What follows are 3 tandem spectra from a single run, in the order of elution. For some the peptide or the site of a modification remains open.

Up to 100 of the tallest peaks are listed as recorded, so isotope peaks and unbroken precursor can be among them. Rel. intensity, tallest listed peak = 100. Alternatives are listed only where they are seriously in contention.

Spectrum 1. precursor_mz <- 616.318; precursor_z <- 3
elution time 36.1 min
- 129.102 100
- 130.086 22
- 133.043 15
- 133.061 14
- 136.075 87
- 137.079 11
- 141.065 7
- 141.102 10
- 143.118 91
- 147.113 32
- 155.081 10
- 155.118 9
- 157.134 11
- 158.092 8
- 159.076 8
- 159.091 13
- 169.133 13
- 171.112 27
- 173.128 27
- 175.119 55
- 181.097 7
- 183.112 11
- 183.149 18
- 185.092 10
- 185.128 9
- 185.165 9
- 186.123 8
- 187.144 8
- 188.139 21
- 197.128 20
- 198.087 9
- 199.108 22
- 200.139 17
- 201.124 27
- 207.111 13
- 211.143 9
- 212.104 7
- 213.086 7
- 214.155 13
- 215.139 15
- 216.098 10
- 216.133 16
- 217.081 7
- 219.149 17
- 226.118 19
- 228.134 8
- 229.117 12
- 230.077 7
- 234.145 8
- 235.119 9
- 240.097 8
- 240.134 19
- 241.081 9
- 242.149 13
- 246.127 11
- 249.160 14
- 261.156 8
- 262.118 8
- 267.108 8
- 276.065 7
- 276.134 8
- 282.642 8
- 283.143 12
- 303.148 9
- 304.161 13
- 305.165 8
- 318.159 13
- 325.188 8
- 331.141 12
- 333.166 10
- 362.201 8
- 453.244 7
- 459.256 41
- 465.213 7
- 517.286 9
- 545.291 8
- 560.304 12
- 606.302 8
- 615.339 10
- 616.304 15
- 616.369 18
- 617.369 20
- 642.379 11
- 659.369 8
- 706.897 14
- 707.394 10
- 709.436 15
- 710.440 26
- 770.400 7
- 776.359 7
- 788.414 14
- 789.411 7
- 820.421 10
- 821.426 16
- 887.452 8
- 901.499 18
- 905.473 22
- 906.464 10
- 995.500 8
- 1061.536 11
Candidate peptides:
* IQPPRGC(cam)LFYGPPGTGK picked at isotope +2, tentative, 55%
Peak assignments:
ion	m/z
y1-H2O	129.102
y1-NH3	130.086
immonium C(cam)	133.043
immonium Y	136.075
immonium Y isotope	137.079
y1	147.113
y2-H2O	186.123
a2	214.155
b2	242.149
b6++	325.188
y4	362.201
b8-NH3++	453.244
y5	459.256
b15++	821.426
b8-NH3	905.473

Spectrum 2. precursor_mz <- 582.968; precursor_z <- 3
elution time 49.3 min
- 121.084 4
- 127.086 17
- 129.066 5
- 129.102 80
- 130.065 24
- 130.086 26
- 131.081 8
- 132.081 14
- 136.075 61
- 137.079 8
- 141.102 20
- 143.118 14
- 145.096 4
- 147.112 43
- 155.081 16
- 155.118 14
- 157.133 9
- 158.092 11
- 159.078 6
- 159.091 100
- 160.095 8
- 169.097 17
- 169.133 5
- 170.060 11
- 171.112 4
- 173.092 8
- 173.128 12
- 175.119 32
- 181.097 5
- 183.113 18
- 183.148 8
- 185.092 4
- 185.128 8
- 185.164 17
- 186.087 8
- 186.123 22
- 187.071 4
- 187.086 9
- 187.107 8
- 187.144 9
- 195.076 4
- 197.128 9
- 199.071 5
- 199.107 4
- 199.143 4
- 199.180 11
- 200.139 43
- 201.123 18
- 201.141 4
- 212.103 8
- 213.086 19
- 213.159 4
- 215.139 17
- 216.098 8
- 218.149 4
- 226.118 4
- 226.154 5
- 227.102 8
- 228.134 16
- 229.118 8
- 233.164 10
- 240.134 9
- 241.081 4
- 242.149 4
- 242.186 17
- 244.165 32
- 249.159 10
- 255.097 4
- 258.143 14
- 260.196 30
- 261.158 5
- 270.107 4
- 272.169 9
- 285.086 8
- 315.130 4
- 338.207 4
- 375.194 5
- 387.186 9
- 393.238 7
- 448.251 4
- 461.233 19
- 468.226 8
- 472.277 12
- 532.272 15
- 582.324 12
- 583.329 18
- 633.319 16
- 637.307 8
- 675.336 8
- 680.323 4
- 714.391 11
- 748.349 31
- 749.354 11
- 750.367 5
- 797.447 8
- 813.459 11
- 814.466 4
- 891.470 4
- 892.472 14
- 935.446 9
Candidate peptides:
* (cam)-GPIKFNVWDTAGQEK, fair, 70%
Peak assignments:
ion	m/z
y1-H2O	129.102
y1-NH3	130.086
y1	147.112
immonium W	159.091
immonium W isotope	160.095
b2	212.103
y2-H2O	258.143
GQE internal	315.130
y3-NH3	387.186
y4	461.233
y5	532.272
y6	633.319
b6	714.391
y7	748.349
y7 isotope	749.354
b7	813.459
b7 isotope	814.466

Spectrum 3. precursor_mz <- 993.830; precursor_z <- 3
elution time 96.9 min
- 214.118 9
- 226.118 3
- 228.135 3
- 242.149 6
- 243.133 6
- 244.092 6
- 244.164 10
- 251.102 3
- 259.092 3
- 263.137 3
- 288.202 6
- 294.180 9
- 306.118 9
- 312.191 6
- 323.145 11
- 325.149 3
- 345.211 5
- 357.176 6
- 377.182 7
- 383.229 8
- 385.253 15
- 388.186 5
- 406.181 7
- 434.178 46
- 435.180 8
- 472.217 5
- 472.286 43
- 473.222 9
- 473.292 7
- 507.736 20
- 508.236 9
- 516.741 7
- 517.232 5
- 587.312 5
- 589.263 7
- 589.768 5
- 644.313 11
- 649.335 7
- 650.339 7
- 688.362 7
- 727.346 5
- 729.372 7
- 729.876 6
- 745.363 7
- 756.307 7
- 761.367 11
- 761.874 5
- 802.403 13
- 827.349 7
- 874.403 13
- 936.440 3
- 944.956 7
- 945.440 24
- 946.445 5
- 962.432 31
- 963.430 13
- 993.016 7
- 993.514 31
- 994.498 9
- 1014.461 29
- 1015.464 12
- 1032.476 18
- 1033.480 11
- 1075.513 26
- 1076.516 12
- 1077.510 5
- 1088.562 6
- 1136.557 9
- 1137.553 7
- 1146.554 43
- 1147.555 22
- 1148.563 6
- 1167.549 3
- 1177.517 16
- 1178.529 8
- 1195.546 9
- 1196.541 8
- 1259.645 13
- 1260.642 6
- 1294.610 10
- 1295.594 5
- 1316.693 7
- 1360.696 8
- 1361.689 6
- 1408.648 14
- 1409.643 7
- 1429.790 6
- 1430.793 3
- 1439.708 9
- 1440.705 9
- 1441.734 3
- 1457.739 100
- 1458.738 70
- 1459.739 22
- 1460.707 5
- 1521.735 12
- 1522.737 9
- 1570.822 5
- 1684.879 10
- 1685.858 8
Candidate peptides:
* ADHQPLTEASYVN(-nh3)LPTIALC(cam)NTDSPLR, speculative, 30%
Peak assignments:
ion	m/z
QP internal	226.118
y4-NH3++	228.135
SY internal	251.102
YV internal	263.137
y2	288.202
PLT-H2O internal	294.180
b3-H2O	306.118
PLT internal	312.191
PTIA internal	383.229
y3	385.253
b4-H2O	434.178
b4-H2O isotope	435.180
y4	472.286
b9-H2O++	473.222
y4 isotope	473.292
b10-H2O++	516.741
b10-NH3++	517.232
y5	587.312
b6-H2O	644.313
y6	688.362
y13++	729.372
y13++ isotope	729.876
b7-H2O	745.363
y7	802.403
b8-H2O	874.403
b9-H2O	945.440
b9-H2O isotope	946.445
y8	962.432
y8 isotope	963.430
b10-H2O	1032.476
b10-H2O isotope	1033.480
y9	1075.513
y9 isotope	1076.516
y9 2nd isotope	1077.510
y10	1146.554
y10 isotope	1147.555
y10 2nd isotope	1148.563
y11	1259.645
y11 isotope	1260.642
b12-H2O	1294.610
b12-NH3	1295.594
y12	1360.696
y12 isotope	1361.689
y13	1457.739
y13 isotope	1458.738
y13 2nd isotope	1459.739
y14	1570.822

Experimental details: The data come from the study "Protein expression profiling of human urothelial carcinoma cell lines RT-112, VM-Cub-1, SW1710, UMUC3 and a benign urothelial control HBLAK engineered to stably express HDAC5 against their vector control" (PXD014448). Organism(s): Homo sapiens. Experimental condition: strain: UM-UC-3; material: cultured cells; genotype: HDAC5 overexpression (lentiviral); health: urothelial carcinoma; medium: DMEM GlutaMAX with 10% fetal calf serum. The digesting enzyme was trypsin. Instrument used: Q Exactive. Fragmentation used: HCD.